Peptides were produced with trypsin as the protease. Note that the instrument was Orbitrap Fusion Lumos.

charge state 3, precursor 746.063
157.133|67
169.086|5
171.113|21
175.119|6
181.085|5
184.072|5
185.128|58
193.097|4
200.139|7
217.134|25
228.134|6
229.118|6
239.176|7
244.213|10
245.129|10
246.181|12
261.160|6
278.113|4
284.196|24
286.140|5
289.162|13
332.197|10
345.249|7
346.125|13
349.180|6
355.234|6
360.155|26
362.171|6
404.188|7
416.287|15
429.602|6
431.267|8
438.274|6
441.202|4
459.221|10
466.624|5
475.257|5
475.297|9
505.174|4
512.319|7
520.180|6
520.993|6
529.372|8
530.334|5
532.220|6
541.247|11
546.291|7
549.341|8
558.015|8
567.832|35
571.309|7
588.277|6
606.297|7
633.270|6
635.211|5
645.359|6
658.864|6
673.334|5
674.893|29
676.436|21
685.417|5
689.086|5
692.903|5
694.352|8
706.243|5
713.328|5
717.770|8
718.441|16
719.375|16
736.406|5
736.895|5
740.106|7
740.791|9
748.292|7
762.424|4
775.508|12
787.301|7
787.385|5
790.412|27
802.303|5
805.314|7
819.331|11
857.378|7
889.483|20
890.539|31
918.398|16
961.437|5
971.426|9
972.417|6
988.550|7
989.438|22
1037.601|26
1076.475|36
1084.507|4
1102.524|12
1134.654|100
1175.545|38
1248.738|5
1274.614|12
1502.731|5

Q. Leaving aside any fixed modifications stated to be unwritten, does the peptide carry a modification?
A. Yes. Mods: carbamidomethylation on C7.

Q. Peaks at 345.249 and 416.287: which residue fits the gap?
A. Observed 71.038, residue mass 71.037, matched to alanine (A).

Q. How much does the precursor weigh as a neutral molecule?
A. Taking the proton mass 1.00728 off the m/z and then multiplying by 3 gives 2235.167 Da.

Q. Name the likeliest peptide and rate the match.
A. AIVADTC(+57.02)GSNLPFDVFLAVVK (prob. 0.99)

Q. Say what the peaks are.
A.
157.133  a2
185.128  b2
200.139  internal NL-CO
217.134  internal PF-CO
228.134  internal NL
245.129  internal PF
246.181  y2
261.160  internal FL
284.196  b3
286.140  internal VAD
332.197  internal FLA
345.249  y3
355.234  b4
360.155  internal PFD
362.171  internal FDV
416.287  y4
431.267  internal VFLA
459.221  internal PFDV
475.257  internal DVFL
529.372  y5
567.832  y10 2+
571.309  b6
606.297  internal PFDVF
676.436  y6
713.328  b7-H2O
719.375  internal PFDVFL
775.508  y7
857.378  b9-H2O
890.539  y8
961.437  a10
971.426  b10-H2O
972.417  b10-NH3
989.438  b10
1037.601  y9
1084.507  b11-H2O
1102.524  b11
1134.654  y10
Probably mixed in: GILGYTEDLVVSSDFVHDNR, 3+, precursor 746.04. Ions: b2 171.113, y1 175.119, y2 289.162, y3 404.188, y4 541.247, y6 787.385, y9 1076.475, y10 1175.545, y11 1274.614, y13 1502.731